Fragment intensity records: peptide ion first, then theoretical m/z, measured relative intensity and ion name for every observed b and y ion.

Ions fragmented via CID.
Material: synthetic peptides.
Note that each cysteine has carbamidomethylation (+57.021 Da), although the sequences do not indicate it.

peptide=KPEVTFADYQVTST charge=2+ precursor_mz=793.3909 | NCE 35
308.145;6 <y3>
407.214;6 <y4>
454.266;8 <b4>
535.272;8 <y5>
555.314;11 <b5>
590.288;8 <b10(2+)>
639.822;14 <b11(2+)>
690.346;58 <b12(2+)>
698.336;14 <y6>
702.382;17 <b6>
733.862;100 <b13(2+)>
773.419;19 <b7>
884.400;8 <y8>
888.446;14 <b8>
1031.468;3 <y9>
1051.510;22 <b9>
1132.516;8 <y10>
1179.568;22 <b10>
1278.636;50 <b11>
1379.684;14 <b12>

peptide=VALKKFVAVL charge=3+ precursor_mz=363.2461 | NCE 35
132.102;14 <y1>
171.113;11 <b2>
284.197;4 <b3>
393.765;9 <b7(2+)>
429.284;4 <b8(2+)>
459.313;11 <y8(2+)>
478.818;100 <b9(2+)>
494.831;15 <y9(2+)>
786.524;19 <b7>
857.561;2 <b8>

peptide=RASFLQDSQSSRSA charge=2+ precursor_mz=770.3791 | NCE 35
315.178;1 <b3>
420.220;2 <y4>
462.246;2 <b4>
507.252;3 <y5>
575.330;4 <b5>
635.311;3 <y6>
656.810;2 <y12(2+)>
682.339;22 <b12(2+)>
692.329;2 <y13(2+)>
703.389;10 <b6>
722.343;100 <y7>
725.855;11 <b13(2+)>
818.416;91 <b7>
837.370;5 <y8>
905.448;4 <b8>
965.428;3 <y9>
1033.506;7 <b9>
1078.512;2 <y10>
1120.538;4 <b10>
1207.570;3 <b11>
1225.581;2 <y11>
1312.613;5 <y12>
1383.650;4 <y13>

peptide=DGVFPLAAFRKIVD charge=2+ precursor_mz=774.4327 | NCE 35
272.124;15 <b3>
419.193;6 <b4>
460.272;2 <y8(2+)>
474.292;4 <y4>
516.245;4 <b5>
516.814;4 <y9(2+)>
537.790;2 <b10(2+)>
565.340;76 <y10(2+)>
601.838;9 <b11(2+)>
629.329;4 <b6>
630.393;14 <y5>
638.874;67 <y11(2+)>
658.380;64 <b12(2+)>
688.408;6 <y12(2+)>
700.366;14 <b7>
707.914;37 <b13(2+)>
716.919;100 <y13(2+)>
848.499;21 <y7>
918.472;2 <b9>
919.536;17 <y8>
1032.620;7 <y9>
1074.573;5 <b10>
1129.673;64 <y10>
1202.668;6 <b11>
1276.741;4 <y11>

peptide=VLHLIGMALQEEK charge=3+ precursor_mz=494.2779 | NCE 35
147.113;1 <y1>
267.132;5 <y4(2+)>
276.155;9 <y2>
288.697;2 <b5(2+)>
323.674;37 <y5(2+)>
350.219;6 <b3>
359.193;45 <y6(2+)>
382.728;18 <b7(2+)>
405.198;27 <y3>
418.247;42 <b8(2+)>
424.713;15 <y7(2+)>
453.223;14 <y8(2+)>
463.303;3 <b4>
474.789;22 <b9(2+)>
509.766;2 <y9(2+)>
533.257;100 <y4>
538.818;11 <b10(2+)>
566.308;2 <y10(2+)>
576.387;12 <b5>
603.339;12 <b11(2+)>
633.408;13 <b6>
634.837;8 <y11(2+)>
646.341;74 <y5>
667.860;16 <b12(2+)>
691.379;3 <y12(2+)>
717.378;57 <y6>
764.449;33 <b7>
835.486;52 <b8>
848.418;2 <y7>
905.440;4 <y8>
948.570;4 <b9>

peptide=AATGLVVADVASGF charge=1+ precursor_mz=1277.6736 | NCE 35
513.303;6 <b6>
595.272;6 <y6>
612.372;23 <b7>
666.309;32 <y7>
683.409;65 <b8>
765.378;35 <y8>
798.436;39 <b9>
864.446;13 <y9>
897.504;100 <b10>
968.541;77 <b11>
1034.552;3 <y11>
1055.573;65 <b12>
1112.595;48 <b13>
1135.599;16 <y12>
1206.636;6 <y13>

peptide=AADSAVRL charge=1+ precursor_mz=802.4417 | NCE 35
345.140;2 <b4>
416.178;4 <b5>
458.309;2 <y4>
515.246;4 <b6>
545.341;100 <y5>
660.367;6 <y6>
671.347;12 <b7>

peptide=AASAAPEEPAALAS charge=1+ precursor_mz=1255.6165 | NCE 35
529.298;27 <y6>
658.341;8 <y7>
727.326;13 <b8>
787.383;3 <y8>
824.378;4 <b9>
884.436;100 <y9>
895.416;12 <b10>
955.473;25 <y10>
966.453;27 <b11>
1026.510;2 <y11>
1079.537;76 <b12>
1113.542;12 <y12>
1150.574;100 <b13>

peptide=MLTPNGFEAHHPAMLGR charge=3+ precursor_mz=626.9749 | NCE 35
245.132;4 <b2>
346.180;8 <b3>
391.211;2 <y7(2+)>
495.259;4 <y9(2+)>
618.285;2 <b11(2+)>
644.355;9 <y6>
661.825;4 <y12(2+)>
718.846;4 <y13(2+)>
767.373;100 <y14(2+)>
781.414;2 <y7>
817.896;60 <y15(2+)>
874.438;10 <y16(2+)>
890.408;1 <b8>

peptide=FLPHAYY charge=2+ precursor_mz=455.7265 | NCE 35
182.081;24 <y1>
261.160;31 <b2>
283.658;17 <b5(2+)>
325.650;1 <y5(2+)>
345.145;2 <y2>
365.190;3 <b6(2+)>
382.192;4 <y6(2+)>
495.271;1 <b4>
566.309;2 <b5>
650.293;100 <y5>
729.372;49 <b6>
763.377;2 <y6>

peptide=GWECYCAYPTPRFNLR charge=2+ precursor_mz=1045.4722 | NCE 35
373.151;3 <b3>
402.246;3 <y3>
500.788;3 <y8(2+)>
533.181;3 <b4>
549.314;10 <y4>
582.320;9 <y9(2+)>
617.838;4 <y10(2+)>
696.245;6 <b5>
697.854;6 <y11(2+)>
705.415;1 <y5>
779.385;12 <y12(2+)>
802.468;16 <y6>
844.853;13 <b13(2+)>
856.275;3 <b6>
859.401;100 <y13(2+)>
901.874;3 <b14(2+)>
903.516;3 <y7>
923.922;13 <y14(2+)>
927.312;7 <b7>
958.416;13 <b15(2+)>
1000.569;38 <y8>
1016.961;12 <y15(2+)>
1090.376;12 <b8>
1163.632;7 <y9>
1187.428;1 <b9>
1234.669;4 <y10>
1288.476;4 <b10>
1394.700;3 <y11>
1541.630;10 <b12>
1688.698;4 <b13>
1802.741;6 <b14>
1915.825;26 <b15>

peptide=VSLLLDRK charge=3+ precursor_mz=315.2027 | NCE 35
152.111;7 <y2(2+)>
187.108;6 <b2>
303.214;3 <y2>
322.708;3 <y5(2+)>
379.250;31 <y6(2+)>
413.276;3 <b4>
418.241;2 <y3>
422.766;100 <y7(2+)>
531.325;2 <y4>

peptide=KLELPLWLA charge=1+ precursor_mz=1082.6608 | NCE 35
389.218;2 <y3>
484.313;8 <b4>
581.366;3 <b5>
599.355;26 <y5>
694.450;15 <b6>
712.439;9 <y6>
880.529;71 <b7>
993.613;100 <b8>

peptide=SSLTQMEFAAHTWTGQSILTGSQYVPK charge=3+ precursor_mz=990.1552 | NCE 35
343.234;1 <y3>
506.297;2 <y4>
721.388;3 <y6>
778.409;11 <y7>
832.936;1 <y15(2+)>
879.457;9 <y8>
888.904;3 <b16(2+)>
924.413;2 <b8>
932.420;4 <b17(2+)>
951.989;2 <y17(2+)>
1045.504;6 <b19(2+)>
1096.028;11 <b20(2+)>
1105.625;3 <y10>
1124.539;3 <b21(2+)>
1161.082;2 <y21(2+)>
1192.657;4 <y11>
1203.546;1 <b11>
1226.602;2 <y22(2+)>
1232.084;2 <b23(2+)>
1290.631;2 <y23(2+)>
1304.594;4 <b12>
1313.616;15 <b24(2+)>
1320.716;1 <y12>
1341.155;1 <y24(2+)>
1363.150;100 <b25(2+)>
1377.737;2 <y13>
1411.676;2 <b26(2+)>
1490.673;2 <b13>